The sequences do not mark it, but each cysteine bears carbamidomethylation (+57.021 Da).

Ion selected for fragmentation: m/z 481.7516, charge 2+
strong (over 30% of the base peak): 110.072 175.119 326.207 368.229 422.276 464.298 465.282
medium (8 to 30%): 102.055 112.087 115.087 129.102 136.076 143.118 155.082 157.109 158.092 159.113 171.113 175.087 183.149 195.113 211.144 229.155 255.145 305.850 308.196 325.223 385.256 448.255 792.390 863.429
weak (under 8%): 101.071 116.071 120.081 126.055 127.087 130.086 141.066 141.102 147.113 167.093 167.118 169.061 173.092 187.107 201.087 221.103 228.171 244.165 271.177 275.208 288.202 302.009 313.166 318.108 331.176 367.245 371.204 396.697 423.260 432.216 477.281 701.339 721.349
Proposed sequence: VAAEDW[Oxidation]KK (confidence 40%)
Neutral mass: 961.489 Da
Fragment ions: 102.06 immonium E, 129.10 y1-H2O, 130.09 y1-NH3, 143.12 a2, 147.11 y1, 171.11 b2, 275.21 y2, 396.70 y6++, 432.22 y7++, 477.28 y3, 721.35 y5, 792.39 y6, 863.43 y7

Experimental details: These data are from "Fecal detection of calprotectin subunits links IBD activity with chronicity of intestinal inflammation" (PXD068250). Species of origin: Homo sapiens. Digestion protease: trypsin. MS instrument: Orbitrap Eclipse | fragmentation: HCD.